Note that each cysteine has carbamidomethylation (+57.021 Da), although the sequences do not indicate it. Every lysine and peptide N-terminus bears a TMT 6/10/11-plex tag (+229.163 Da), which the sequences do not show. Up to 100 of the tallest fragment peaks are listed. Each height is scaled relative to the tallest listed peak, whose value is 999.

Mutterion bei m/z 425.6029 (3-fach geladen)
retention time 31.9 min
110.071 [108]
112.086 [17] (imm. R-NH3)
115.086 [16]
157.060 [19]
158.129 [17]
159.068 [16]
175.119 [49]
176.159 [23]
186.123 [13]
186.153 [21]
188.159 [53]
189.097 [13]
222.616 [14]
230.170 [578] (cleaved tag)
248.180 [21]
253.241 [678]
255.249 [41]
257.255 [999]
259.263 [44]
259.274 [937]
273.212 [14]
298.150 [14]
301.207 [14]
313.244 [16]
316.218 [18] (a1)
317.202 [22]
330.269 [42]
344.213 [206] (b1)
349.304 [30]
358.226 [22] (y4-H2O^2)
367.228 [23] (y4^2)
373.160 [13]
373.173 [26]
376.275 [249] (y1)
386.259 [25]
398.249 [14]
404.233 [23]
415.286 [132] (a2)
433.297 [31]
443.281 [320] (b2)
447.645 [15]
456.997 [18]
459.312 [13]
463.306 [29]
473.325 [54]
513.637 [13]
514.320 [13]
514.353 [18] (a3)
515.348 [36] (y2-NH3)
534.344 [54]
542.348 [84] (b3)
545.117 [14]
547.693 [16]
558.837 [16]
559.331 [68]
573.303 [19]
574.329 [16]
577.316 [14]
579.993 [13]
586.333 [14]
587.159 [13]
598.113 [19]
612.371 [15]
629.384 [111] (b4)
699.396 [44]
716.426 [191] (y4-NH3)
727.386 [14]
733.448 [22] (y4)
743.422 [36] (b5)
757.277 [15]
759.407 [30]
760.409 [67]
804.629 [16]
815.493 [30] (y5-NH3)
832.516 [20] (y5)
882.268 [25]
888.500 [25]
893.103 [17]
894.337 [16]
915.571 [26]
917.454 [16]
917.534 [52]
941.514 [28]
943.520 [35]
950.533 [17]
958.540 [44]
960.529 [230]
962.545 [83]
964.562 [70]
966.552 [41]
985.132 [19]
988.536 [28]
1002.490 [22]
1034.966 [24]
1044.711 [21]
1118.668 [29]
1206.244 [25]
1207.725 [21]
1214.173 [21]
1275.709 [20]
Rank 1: NVVSNRK
How sure: 99%
Runners-up: -
Chemical formula: C49[13C]8H101N15[15N]2O15 | Theoretical neutral mass: 1273.7872 Da | Error: -0.3 ppm | Intensity explained: 30% | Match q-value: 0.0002 | Order not fixed by the main ion series: none

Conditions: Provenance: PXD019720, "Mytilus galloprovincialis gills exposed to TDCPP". Source organism: Mytilus galloprovincialis. Gill proteins extracted in urea/thiourea/CHAPS, pooled (4 gills), acetone-precipitated, reduced, alkylated, trypsin-digested, TMT6plex-labelled, high-pH reversed-phase fractionated (8 fractions); nanoLC-MS/MS on an LTQ Orbitrap Elite. Digest: trypsin. Spectra were acquired on LTQ Orbitrap Elite.